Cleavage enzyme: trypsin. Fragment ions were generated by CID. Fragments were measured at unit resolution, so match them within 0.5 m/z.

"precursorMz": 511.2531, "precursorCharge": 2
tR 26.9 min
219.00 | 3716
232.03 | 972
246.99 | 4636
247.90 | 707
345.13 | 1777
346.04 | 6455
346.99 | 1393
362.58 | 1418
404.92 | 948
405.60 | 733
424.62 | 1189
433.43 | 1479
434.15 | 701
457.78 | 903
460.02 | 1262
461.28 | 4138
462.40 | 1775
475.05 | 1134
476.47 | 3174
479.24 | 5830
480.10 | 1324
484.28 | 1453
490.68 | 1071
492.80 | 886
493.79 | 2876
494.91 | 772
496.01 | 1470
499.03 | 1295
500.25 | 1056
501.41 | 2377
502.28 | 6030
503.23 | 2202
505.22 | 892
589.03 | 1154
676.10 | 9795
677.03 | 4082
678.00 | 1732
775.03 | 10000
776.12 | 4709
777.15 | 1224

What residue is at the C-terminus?
Arginine, written R.

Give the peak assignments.
y7 (775.03), y6 (676.10), b3 (346.04), parent-H2O^2 (502.28), y7+i (776.12), b2 (246.99), a2 (219.00), y3 (345.13), y4 (460.02), y5 (589.03), y2 (232.03)

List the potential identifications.
1. M(ox)VVSEDIGR (prob. 0.98)

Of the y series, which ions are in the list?
y2, y3, y4, y5, y6 and y7.

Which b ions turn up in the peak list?
b2 and b3.

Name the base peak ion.
The signal at m/z 775.03 corresponds to y7, namely the last 7 residues (VSEDIGR), charge 1+.

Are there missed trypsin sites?
No site was missed.